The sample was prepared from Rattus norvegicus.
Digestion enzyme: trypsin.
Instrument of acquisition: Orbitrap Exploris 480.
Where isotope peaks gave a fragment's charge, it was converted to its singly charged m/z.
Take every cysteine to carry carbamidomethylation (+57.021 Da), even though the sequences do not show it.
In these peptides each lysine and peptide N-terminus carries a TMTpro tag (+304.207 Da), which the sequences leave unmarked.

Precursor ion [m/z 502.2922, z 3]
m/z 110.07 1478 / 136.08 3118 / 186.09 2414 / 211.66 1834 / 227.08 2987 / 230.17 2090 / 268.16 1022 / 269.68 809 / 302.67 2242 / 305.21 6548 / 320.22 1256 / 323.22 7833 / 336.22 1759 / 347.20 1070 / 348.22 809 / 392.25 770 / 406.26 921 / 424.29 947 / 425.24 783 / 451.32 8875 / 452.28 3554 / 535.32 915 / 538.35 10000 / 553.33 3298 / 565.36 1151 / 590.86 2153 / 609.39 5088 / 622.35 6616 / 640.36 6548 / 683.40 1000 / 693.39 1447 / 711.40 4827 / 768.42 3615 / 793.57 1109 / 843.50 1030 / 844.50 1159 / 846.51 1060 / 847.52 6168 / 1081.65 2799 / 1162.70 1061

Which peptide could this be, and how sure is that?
{"FTSAGQASK": "very strong"}

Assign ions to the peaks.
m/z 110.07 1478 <?> / 136.08 3118 <?> / 186.09 2414 <internal GQ> / 211.66 1834 <?> / 227.08 2987 <?> / 230.17 2090 <?> / 268.16 1022 <?> / 269.68 809 <y2^2> / 302.67 2242 <?> / 305.21 6548 <whole tag> / 320.22 1256 <?> / 323.22 7833 <?> / 336.22 1759 <?> / 347.20 1070 <?> / 348.22 809 <?> / 392.25 770 <?> / 406.26 921 <?> / 424.29 947 <a1> / 425.24 783 <?> / 451.32 8875 <y1> / 452.28 3554 <b1> / 535.32 915 <b2-H2O> / 538.35 10000 <y2> / 553.33 3298 <b2> / 565.36 1151 <?> / 590.86 2153 <?> / 609.39 5088 <y3> / 622.35 6616 <b3-H2O> / 640.36 6548 <b3> / 683.40 1000 <a4> / 693.39 1447 <b4-H2O> / 711.40 4827 <b4> / 768.42 3615 <b5> / 793.57 1109 <?> / 843.50 1030 <?> / 844.50 1159 <?> / 846.51 1060 <?> / 847.52 6168 <?> / 1081.65 2799 <?> / 1162.70 1061 <?>

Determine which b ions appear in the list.
b1, b2, b3, b4 and b5.

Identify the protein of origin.
Heterogeneous nuclear ribonucleoprotein L-like (Hnrnpll, A0ABK0M262), residues 487 to 495 (shared; other genes: 1).